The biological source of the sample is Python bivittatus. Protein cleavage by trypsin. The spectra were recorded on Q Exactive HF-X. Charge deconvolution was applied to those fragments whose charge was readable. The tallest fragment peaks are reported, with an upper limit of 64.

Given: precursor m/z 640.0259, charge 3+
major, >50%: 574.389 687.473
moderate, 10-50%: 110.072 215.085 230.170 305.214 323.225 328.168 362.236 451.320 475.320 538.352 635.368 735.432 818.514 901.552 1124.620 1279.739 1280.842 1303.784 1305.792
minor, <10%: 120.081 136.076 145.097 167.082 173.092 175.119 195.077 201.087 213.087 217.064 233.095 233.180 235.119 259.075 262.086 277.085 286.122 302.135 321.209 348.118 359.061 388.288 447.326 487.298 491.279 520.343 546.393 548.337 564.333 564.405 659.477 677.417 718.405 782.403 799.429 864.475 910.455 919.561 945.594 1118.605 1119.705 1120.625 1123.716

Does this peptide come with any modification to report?
Yes. To report: a TMTpro tag on the N-terminus, oxidation on M9 and a TMTpro tag on K12.

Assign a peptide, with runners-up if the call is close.
[TMTpro]-GIVLMTAEM[Oxidation]NSK[TMTpro]
Chance of being right: 99%

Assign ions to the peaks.
145.097: internal-TA-CO; 173.092: internal-TA; 201.087: internal-AE; 215.085: internal-MT-H2O; 233.095: internal-MT; 259.075: internal-EM[Oxidation]-H2O; 262.086: internal-M[Oxidation]N; 277.085: internal-EM[Oxidation]; 302.135: internal-TAE; 305.214: whole tag; 362.236: b1; 447.326: a2; 451.320: y1; 475.320: b2; 520.343: y2-H2O; 538.352: y2; 546.393: a3; 574.389: b3; 635.368: y3-NH3; 659.477: a4; 687.473: b4; 735.432: y4-CH4SO; 782.403: y4-NH3; 799.429: y4; 818.514: b5; 864.475: y5-CH4SO; 901.552: b6-H2O; 910.455: y5-H2O; 919.561: b6

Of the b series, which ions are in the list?
b1, b2, b3, b4, b5 and b6.